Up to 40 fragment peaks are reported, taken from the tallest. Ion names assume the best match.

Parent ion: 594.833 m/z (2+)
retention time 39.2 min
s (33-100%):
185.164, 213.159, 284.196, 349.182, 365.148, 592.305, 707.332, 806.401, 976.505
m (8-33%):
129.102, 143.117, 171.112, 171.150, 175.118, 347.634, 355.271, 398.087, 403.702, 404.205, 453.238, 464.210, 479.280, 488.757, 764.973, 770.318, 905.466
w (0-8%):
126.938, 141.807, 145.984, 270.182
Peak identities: 143.117 int VA-CO; 171.112 int VA; 175.118 y1; 185.164 a2; 213.159 b2; 270.182 int VAV; 284.196 b3; 349.182 y3; 403.702 y7++; 404.205 y7++ isotope; 453.238 y8++; 464.210 y4; 488.757 y9++; 592.305 y5; 707.332 y6; 806.401 y7; 905.466 y8; 976.505 y9
Candidate: LVAVVDKDSSR
Reliability: 99%
Lower-ranked matches: none in contention
Elemental formula: C50H89N15O18
Explained intensity: 82%
Bond coverage: 8 of 10
Precursor neutral mass: 1187.651 Da
Stretches of unproven order: L1-V2

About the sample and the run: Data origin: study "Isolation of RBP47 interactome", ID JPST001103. The biological material was derived from Arabidopsis thaliana. Conditions of this sample: material: leaf; extract: anti-GFP immunoprecipitate, on-bead tryptic digest. Peptides were generated by digestion with trypsin. Instrument for these spectra: LTQ Orbitrap.